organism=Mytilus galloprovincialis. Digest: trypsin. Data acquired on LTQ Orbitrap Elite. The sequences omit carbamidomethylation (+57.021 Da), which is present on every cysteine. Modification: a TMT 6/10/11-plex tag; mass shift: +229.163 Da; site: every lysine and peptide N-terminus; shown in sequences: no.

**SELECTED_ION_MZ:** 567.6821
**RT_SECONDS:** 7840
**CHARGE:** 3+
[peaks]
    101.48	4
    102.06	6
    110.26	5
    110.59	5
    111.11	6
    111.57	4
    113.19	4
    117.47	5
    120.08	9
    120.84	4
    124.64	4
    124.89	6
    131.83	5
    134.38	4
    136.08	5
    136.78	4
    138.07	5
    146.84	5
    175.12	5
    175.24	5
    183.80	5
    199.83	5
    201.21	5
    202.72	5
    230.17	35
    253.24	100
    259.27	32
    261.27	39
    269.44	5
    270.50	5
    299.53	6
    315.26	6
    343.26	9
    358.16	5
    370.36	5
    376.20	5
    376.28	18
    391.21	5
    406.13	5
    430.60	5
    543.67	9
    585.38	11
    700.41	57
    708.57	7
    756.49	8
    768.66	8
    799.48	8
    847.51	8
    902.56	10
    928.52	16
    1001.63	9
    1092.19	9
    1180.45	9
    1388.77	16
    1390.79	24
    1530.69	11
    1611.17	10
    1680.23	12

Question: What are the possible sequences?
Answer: LLEDVEQIRK
Est. probability: 0.99
Runners-up: none

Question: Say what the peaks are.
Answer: b(4) = 700.41 | intact tag = 230.17 | y(1) = 376.28 | b(6) = 928.52 | b(3) = 585.38 | y(5) = 902.56 | b(1) = 343.26 | y(6) = 1001.63 | b(5) = 799.48 | y(4)-17 = 756.49 | Imm-E = 102.06 | a(1) = 315.26 | internal-LED = 358.16

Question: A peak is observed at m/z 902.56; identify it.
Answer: m/z 902.56 is labelled y(5), which refers to the last 5 residues (EQIRK), charge 1+.

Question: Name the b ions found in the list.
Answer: b1, b3, b4, b5 and b6.

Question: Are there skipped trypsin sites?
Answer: missed=1; after R9.